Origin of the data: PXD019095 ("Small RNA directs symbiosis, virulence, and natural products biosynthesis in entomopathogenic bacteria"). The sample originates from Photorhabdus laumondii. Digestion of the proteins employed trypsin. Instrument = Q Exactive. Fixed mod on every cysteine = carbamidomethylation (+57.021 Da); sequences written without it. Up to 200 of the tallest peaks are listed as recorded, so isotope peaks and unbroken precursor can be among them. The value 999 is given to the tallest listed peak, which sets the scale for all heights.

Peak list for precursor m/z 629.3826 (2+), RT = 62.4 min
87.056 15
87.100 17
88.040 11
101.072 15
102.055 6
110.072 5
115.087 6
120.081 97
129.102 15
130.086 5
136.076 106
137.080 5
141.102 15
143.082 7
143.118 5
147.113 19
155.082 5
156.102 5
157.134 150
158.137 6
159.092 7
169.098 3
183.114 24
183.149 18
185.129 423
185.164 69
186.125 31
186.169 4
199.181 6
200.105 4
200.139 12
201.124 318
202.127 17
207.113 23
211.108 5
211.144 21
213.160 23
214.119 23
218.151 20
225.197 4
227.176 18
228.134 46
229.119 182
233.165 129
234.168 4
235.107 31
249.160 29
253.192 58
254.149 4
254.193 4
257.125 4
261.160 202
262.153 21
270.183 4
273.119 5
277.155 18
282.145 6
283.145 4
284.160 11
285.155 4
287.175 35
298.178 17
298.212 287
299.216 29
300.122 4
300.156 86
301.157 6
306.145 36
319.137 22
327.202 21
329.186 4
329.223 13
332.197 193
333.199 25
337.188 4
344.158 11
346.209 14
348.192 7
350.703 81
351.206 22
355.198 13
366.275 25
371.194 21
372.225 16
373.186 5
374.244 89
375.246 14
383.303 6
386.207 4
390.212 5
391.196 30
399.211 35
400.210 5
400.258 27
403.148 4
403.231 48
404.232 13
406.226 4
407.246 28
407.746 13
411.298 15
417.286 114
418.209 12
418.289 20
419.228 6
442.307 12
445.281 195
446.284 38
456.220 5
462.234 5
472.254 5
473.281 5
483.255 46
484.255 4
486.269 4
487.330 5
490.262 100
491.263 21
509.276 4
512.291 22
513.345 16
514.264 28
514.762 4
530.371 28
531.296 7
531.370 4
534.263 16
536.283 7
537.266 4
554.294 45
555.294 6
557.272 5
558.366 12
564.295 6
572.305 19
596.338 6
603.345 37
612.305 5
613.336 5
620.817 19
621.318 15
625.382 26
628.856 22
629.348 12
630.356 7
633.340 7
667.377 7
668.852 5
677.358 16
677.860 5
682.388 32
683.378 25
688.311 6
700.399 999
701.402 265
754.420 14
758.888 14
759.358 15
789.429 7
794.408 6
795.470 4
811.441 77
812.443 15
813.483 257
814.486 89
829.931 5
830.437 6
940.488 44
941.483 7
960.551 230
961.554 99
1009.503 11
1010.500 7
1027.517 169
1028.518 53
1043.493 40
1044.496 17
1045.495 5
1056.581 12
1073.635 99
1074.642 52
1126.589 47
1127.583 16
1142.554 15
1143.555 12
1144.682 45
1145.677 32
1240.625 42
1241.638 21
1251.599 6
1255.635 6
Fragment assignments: 147.113 (y1 +K) | 218.151 (y2 +A) | 346.209 (y3 +Q) | 403.231 (y4 +G) | 490.262 (y5 +S) | 603.345 (y6 +L) | 700.399 (y7 +P) | 350.703 (y7 2+) | 813.483 (y8 +L) | 407.246 (y8 2+) | 960.551 (y9 +F) | 1073.635 (y10 +L) | 1144.682 (y11 +A) | 185.129 (b2 +IA) | 298.212 (b3 +L) | 445.281 (b4 +F) | 558.366 (b5 +L) | 129.102 (y1-H2O) | 130.086 (y1-NH3) | 200.139 (y2-H2O) | 201.124 (y2-NH3) | 329.186 (y3-NH3) | 386.207 (y4-NH3) | 472.254 (y5-H2O) | 682.388 (y7-H2O) | 683.378 (y7-NH3) | 795.470 (y8-H2O) | 157.134 (a2) | 417.286 (a4) | 530.371 (a5) | 183.149 (internal LP-CO) | 200.105 (internal QA) | 211.144 (internal LP) | 233.165 (internal LF-CO) | 257.125 (internal GQA) | 261.160 (internal LF) | 273.119 (internal SGQ) | 298.178 (internal PLS) | 332.197 (internal ALF) | 344.158 (internal SGQA) | 355.198 (internal PLSG) | 374.244 (internal LFL) | 483.255 (internal PLSGQ) | 554.294 (internal PLSGQA) | 101.072 (immonium Q) | 120.081 (immonium F) | 158.137 (a2 M+1) | 202.127 (y2-NH3 M+1) | 234.168 (internal LF-CO M+1) | 299.216 (b3 M+1) | 333.199 (internal ALF M+1) | 351.206 (y7 2+ M+1) | 375.246 (internal LFL M+1) | 404.232 (y4 M+1) | 407.746 (y8 2+ M+1) | 418.289 (a4 M+1) | 446.284 (b4 M+1) | 484.255 (internal PLSGQ M+1) | 491.263 (y5 M+1) | 531.370 (a5 M+1) | 555.294 (internal PLSGQA M+1) | 701.402 (y7 M+1) | 814.486 (y8 M+1) | 961.554 (y9 M+1) | 1074.642 (y10 M+1) | 1145.677 (y11 M+1)
Possible identities:
* IALFLPLSGQAK | 99%
Monoisotopic mass: 1256.7493 Da
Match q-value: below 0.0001
Species: Photorhabdus laumondii
Order not shown by the fragments: none
Looks chimeric with: DLAAYLNVSEGELLHSR/3 at m/z 629.66, with 229.119 (b2) | 262.153 (y2) | 300.156 (b3) | 371.194 (b4) | 399.211 (y3) | 512.291 (y4) | 534.263 (b5) | 625.382 (y5) | 754.420 (y6) | 811.441 (y7) | 940.488 (y8) | 1027.517 (y9) | 1126.589 (y10) | 1240.625 (y11)